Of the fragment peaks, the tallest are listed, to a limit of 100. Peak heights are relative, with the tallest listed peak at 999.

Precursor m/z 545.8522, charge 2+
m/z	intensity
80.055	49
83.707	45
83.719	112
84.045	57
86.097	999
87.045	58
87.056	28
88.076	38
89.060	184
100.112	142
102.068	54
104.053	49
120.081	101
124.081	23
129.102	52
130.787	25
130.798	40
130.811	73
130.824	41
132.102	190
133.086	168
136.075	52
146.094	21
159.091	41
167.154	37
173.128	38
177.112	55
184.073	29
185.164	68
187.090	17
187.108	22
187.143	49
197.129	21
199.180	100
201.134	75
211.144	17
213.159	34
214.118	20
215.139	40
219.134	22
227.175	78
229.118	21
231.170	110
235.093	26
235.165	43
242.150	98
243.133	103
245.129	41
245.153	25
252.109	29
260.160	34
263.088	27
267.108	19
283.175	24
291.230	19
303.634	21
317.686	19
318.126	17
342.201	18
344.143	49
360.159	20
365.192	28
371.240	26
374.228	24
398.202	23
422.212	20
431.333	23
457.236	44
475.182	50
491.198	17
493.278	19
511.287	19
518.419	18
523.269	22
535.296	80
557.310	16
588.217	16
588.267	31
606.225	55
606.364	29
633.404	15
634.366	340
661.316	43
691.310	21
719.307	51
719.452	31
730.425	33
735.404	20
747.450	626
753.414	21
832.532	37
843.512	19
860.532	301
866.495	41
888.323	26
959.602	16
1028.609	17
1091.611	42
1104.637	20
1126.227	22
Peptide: NHLGLVLLVL
Confidence in the match: 99%
Calculated mass: 1089.6910 Da
Error: -1.1 ppm
Matched intensity: 48%
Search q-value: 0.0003
Species: Homo sapiens
Observed mass: 1089.690 Da
Order not shown by the fragments: N1-H2
Ion assignments: [(86.097, "L/I immonium"), (747.450, "b7+"), (634.366, "b6+"), (860.532, "b8+"), (132.102, "y1+"), (231.170, "y2+"), (199.180, "internal LL-CO"), (535.296, "b5+"), (227.175, "internal LL"), (213.159, "y2-H2O+"), (730.425, "b7-NH3+"), (719.452, "a7+"), (252.109, "b2+"), (87.056, "a1+"), (365.192, "b3+"), (374.228, "b7++"), (422.212, "b4+"), (317.686, "b6++"), (843.512, "b8-NH3+"), (959.602, "b9+")]

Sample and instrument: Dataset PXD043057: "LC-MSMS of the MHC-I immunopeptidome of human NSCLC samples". The sample under study is from Homo sapiens. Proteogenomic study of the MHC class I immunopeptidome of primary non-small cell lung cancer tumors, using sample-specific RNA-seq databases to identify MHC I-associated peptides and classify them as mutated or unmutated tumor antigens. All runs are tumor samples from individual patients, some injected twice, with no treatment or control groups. Conditions of this sample: material: lung tumor tissue; clinical group: non-small cell lung carcinoma; extract: MHC class I immunoprecipitation (W6/32), eluted peptides. The analysis was done without digesting the sample with a protease. Instrument = orbitrap.